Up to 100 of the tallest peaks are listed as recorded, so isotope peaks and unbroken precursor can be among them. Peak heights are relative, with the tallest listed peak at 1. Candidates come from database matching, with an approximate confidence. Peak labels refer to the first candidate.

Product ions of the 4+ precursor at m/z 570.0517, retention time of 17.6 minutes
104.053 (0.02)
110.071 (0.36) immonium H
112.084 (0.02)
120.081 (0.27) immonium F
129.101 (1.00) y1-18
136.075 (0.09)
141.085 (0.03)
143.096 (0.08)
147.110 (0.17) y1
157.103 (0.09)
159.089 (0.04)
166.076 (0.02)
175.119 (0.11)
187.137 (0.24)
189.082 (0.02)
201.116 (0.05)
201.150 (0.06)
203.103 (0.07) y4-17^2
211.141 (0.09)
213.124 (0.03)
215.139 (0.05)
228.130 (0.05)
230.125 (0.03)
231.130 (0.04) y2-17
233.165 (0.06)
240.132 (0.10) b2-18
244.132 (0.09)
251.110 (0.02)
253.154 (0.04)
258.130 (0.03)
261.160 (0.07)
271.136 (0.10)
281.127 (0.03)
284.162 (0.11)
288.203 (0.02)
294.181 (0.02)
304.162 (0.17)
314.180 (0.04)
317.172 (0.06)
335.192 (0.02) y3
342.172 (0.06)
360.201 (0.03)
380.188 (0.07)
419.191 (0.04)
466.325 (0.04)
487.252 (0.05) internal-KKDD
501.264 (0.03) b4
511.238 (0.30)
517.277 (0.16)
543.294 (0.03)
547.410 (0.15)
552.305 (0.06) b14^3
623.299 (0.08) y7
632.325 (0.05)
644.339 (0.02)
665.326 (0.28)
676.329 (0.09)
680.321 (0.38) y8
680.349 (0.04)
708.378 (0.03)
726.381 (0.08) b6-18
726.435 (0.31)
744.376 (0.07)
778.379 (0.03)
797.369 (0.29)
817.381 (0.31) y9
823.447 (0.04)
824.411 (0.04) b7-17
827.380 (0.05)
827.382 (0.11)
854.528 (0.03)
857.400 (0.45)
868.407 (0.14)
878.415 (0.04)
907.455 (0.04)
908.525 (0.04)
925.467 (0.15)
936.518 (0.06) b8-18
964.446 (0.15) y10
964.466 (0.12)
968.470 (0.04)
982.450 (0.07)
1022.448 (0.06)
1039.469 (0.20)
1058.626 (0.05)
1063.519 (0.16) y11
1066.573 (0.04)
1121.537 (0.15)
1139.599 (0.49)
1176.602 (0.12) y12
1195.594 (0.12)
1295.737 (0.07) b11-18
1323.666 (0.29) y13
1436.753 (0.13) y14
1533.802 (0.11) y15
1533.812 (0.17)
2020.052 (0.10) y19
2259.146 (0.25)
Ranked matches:
#1 EKKDDKPLFLVFHGGSGSSTK	very high, 99%
Mods: none
Molecular formula: C102H161N27O32
Calculated monoisotopic mass: 2276.1801 Da
Mass error: -1.1 ppm
Intensity explained: 38%
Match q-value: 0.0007
Neutral mass: 2276.178 Da

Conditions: Protease for the digest: trypsin.